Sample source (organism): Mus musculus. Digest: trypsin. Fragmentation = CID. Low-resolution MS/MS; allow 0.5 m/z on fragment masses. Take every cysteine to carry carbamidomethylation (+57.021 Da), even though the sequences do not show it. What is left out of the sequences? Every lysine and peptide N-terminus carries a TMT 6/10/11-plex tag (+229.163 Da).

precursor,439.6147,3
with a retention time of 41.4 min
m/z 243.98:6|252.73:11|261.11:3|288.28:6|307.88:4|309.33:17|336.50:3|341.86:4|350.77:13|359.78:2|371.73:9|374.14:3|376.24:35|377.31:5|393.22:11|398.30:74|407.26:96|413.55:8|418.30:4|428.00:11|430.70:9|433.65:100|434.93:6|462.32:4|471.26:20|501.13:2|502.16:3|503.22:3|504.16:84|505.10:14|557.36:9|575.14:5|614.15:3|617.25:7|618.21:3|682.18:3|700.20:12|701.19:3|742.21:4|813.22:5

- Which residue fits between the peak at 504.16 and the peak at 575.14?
  The gap amounts to 70.98; the matching residue is alanine (A) at residue mass 71.04.

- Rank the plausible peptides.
  SLALQAQK
ID confidence: fairly high
Other contenders: none in contention

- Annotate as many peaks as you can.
  252.73 [y2++]; 371.73 [b5++]; 376.24 [y1]; 377.31 [y1 isotope]; 398.30 [b6-H2O++]; 407.26 [b6++]; 433.65 [parent-H2O+++]; 471.26 [b7++]; 501.13 [b3]; 504.16 [y2]; 505.10 [y2 isotope]; 557.36 [y3-H2O]; 575.14 [y3]; 614.15 [b4]; 742.21 [b5]; 813.22 [b6]

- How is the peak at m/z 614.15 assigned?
  The annotation at m/z 614.15 is b4, which stands for the first 4 residues (SLAL), charge 1+.

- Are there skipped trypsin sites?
  The peptide contains none.